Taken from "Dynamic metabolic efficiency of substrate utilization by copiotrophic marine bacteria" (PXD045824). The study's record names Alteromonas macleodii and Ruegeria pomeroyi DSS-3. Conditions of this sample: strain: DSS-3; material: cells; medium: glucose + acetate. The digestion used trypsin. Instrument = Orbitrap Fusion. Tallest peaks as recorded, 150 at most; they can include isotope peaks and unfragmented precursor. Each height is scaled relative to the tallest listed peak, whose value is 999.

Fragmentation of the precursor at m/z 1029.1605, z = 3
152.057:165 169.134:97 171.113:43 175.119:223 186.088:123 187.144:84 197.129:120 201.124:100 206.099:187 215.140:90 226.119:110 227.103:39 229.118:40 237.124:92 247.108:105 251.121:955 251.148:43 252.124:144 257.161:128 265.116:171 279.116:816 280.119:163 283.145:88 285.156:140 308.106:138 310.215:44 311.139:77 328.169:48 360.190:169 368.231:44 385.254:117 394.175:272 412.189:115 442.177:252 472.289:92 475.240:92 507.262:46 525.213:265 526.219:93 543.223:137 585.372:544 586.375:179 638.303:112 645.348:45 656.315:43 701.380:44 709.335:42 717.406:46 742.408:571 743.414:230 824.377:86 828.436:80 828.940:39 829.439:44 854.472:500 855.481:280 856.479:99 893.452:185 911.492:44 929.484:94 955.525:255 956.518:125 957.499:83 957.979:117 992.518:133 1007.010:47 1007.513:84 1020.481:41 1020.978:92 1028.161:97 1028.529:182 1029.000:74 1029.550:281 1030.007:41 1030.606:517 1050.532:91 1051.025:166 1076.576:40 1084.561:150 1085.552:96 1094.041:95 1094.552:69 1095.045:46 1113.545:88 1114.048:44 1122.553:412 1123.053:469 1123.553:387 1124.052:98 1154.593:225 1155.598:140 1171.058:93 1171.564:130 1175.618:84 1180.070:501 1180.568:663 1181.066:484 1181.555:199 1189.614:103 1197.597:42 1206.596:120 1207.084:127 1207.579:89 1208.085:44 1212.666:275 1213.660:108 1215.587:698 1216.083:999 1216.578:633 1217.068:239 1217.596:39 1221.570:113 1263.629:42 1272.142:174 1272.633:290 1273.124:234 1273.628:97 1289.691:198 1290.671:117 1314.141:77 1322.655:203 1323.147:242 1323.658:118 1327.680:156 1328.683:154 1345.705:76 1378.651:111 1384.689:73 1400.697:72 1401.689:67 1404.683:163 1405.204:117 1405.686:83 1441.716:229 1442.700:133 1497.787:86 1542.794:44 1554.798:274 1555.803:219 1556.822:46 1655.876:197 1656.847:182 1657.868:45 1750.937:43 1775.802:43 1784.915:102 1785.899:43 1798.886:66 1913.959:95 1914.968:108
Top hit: MFYTLADGSSVEETGGLDKETPGDLSPIR (prob. 99%)
Molecular formula: C133H209N33O49S
Calculated monoisotopic mass: 3084.4598 Da
Mass error: -0.0 ppm
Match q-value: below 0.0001
Species: Ruegeria pomeroyi
Neutral mass: 3084.460 Da
Residues whose order the peaks leave open: M1-F2, G16-L17, P22-D24, P27-I28
Peaks accounted for:
175.119 y1
385.254 y3
472.289 y4
585.372 y5
854.472 y8
955.525 y9
1084.561 y10
1212.666 y11
1327.680 y12
1497.787 y14
1554.798 y15
1655.876 y16
828.436 y16++
1784.915 y17
1913.959 y18
1007.010 y19++
1050.532 y20++
1094.041 y21++
1122.553 y22++
1180.070 y23++
1215.587 y24++
1272.142 y25++
1322.655 y26++
279.116 b2
442.177 b3
543.223 b4
656.315 b5
368.231 y3-NH3
1113.545 y22-H2O++
1171.058 y23-H2O++
1206.596 y24-H2O++
1263.629 y25-NH3++
1314.141 y26-NH3++
525.213 b4-H2O
638.303 b5-H2O
709.335 b6-H2O
824.377 b7-H2O
251.121 a2
171.113 int. GL
187.144 int. TL-CO
197.129 int. TL-H2O
201.124 int. LS
215.140 int. TL
229.118 int. VE
237.124 int. YT-CO
247.108 int. YT-H2O
265.116 int. YT
283.145 int. FY-CO
311.139 int. FY
394.175 int. FYT-H2O
412.189 int. FYT
252.124 a2 13C
280.119 b2 13C
526.219 b4-H2O 13C
586.375 y5 13C
828.940 y16++ 13C
829.439 y16++ 13C2
855.481 y8 13C
856.479 y8 13C2
1007.513 y19++ 13C
1051.025 y20++ 13C
1094.552 y21++ 13C
1095.045 y21++ 13C2
1114.048 y22-H2O++ 13C
1123.053 y22++ 13C
1123.553 y22++ 13C2
1124.052 y22++ 13C3
1171.564 y23-H2O++ 13C
1180.568 y23++ 13C
1181.066 y23++ 13C2
1213.660 y11 13C
1216.083 y24++ 13C
1216.578 y24++ 13C2
1272.633 y25++ 13C
1273.124 y25++ 13C2
1273.628 y25++ 13C3
1323.147 y26++ 13C
1323.658 y26++ 13C2
1328.683 y12 13C
1555.803 y15 13C
1914.968 y18 13C